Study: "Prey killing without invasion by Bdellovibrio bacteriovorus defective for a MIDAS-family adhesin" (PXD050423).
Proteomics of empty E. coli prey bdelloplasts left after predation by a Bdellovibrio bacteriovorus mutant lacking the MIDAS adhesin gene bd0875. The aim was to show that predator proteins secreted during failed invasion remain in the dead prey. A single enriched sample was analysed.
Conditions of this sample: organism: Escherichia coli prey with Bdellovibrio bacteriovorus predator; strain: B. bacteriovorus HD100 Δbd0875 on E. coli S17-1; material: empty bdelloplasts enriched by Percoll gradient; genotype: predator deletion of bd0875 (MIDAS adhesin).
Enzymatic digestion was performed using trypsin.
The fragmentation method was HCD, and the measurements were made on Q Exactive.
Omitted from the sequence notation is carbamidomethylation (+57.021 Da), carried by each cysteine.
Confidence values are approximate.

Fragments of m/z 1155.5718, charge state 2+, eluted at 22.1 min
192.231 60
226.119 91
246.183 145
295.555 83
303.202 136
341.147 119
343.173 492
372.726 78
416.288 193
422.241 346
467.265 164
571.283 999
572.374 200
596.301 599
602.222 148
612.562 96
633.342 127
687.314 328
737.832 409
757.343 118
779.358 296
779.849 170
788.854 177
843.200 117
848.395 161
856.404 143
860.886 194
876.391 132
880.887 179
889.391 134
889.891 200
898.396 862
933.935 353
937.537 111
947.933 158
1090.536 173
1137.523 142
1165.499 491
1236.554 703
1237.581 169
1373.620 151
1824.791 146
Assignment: RADIDYNTSEAHTTYGVIGVK [99%]
Monoisotopic mass: 2309.1288 Da | Precursor error: +0.1 ppm | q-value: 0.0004 | Cleavage: one end was not made by the enzyme
Peak assignments:
  571.28 b5
  898.40 b16++
  1236.55 b11
  343.17 b3
  1165.50 b10
  737.83 b13++
  687.31 b12++
  779.36 b14-H2O++
  572.37 y6
  889.89 b16-NH3++
  860.89 b15-H2O++
  416.29 y4
  779.85 b14-NH3++
  848.40 b7
  947.93 b17++
  1373.62 b12
  246.18 y2
  1137.52 a10
  303.20 y3
  889.39 b16-H2O++
  937.54 y9